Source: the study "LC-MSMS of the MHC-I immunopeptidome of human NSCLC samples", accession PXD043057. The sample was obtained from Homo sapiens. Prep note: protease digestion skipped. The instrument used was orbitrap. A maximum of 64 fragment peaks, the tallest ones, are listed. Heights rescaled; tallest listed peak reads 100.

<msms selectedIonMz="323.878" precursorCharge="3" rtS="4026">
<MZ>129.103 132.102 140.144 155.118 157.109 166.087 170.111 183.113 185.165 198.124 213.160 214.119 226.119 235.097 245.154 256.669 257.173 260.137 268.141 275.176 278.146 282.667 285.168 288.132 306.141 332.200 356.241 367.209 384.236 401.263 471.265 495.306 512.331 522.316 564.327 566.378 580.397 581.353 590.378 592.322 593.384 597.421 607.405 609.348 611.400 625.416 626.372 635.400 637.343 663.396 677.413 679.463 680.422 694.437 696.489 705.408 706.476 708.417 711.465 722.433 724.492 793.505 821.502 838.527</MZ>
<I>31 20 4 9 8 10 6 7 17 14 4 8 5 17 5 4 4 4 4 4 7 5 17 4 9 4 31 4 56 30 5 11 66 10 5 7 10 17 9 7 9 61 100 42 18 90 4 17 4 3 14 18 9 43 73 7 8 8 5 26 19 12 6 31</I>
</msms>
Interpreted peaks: 607.41: b5-H2O+ | 625.42: b5+ | 696.49: a6+ | 512.33: b4+ | 597.42: a5+ | 384.24: b3+ | 838.53: b7+ | 356.24: a3+ | 132.10: y1+ | 724.49: b6+ | 285.17: b2+ | 185.17: internal LV-CO | 495.31: b4-NH3+ | 214.12: internal VN | 706.48: b6-H2O+ | 821.50: b7-NH3+ | 213.16: internal LV | 268.14: b2-NH3+ | 257.17: a2+ | 256.67: b4++ | 367.21: b3-NH3+
First choice: RQVKLVNI 0.99
Elemental formula: C43H80N14O11 | Calculated monoisotopic mass: 968.6131 Da | Explained intensity: 56% | Bonds covered: 6 of 7 | Residues whose order the peaks leave open: R1-Q2